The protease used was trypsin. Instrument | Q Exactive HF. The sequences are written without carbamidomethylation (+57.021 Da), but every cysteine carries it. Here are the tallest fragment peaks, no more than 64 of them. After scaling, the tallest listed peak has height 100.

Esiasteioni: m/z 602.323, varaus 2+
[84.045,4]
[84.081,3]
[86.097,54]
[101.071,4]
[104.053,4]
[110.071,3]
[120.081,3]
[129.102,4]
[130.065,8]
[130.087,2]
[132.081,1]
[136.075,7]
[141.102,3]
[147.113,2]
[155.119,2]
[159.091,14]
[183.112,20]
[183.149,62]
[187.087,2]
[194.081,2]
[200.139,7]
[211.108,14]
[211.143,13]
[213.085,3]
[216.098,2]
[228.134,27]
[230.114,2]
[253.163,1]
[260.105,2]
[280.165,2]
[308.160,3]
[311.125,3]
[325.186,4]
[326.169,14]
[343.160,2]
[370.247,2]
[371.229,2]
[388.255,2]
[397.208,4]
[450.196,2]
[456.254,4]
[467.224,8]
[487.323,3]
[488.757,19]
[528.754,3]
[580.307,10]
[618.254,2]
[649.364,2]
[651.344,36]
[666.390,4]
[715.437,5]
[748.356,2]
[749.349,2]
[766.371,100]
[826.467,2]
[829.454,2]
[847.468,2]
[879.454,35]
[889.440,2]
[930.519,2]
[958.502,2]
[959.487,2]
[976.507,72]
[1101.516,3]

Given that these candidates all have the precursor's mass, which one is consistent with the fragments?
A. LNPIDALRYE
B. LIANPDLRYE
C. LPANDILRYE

A, peptide LNPIDALRYE.

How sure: confident, 99%
Interpreted peaks:
immonium E-H2O	84.045
immonium L/I	86.097
immonium Y	136.075
int PI-CO	183.149
a2	200.139
b2-NH3	211.108
int PI	211.143
b2	228.134
b3-NH3	308.160
y2	311.125
b3	325.186
int PID	326.169
int PIDA	397.208
y3-NH3	450.196
int DALR	456.254
y3	467.224
y8^2	488.757
y4	580.307
y5	651.344
int PIDALR	666.390
y6-H2O	748.356
y6-NH3	749.349
y6	766.371
y7	879.454
y8-H2O	958.502
y8-NH3	959.487
y8	976.507
Apparently also in the isolation window: MQTQEAWSQIDVQLK (3+), giving y1 147.113, b2 260.105, y3 388.255, y4 487.323, b5 618.254, y6 715.437, y8 930.519